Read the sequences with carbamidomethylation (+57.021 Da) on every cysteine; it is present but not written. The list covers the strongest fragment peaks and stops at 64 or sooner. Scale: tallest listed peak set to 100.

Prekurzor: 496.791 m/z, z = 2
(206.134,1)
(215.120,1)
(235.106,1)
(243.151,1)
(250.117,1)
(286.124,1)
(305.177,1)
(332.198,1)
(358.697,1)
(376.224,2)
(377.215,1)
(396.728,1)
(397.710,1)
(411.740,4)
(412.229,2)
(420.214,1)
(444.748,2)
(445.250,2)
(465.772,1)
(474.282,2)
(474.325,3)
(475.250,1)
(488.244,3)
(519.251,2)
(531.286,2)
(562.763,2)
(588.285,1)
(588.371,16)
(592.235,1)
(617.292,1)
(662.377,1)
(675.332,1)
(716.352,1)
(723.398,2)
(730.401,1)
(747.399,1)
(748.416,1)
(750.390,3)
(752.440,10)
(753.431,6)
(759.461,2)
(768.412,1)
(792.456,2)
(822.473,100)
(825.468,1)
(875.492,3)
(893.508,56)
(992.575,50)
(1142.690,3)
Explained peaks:
- y6, 822.473
- y7, 893.508
- prec, 992.575
- y4, 588.371
- y6^2+, 411.740
- y3, 474.325
- b5, 519.251
- y5^2+, 376.224
- b6-17, 716.352
- internal-AY, 235.106
Suggested sequence: VAAYNK[hydroxyisobutyryl]IK, 0.60; or VAAYNKIK[hydroxyisobutyryl], 0.30
The doubt is over which residue is modified.
Measured neutral mass: 991.567 Da

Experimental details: Biological source: Mus musculus. Sample details: material: kidney. The protease here was trypsin. Acquisition instrument: timsTOF Pro. Processing: isotope clusters collapsed and converted to charge 1; other peaks left as measured.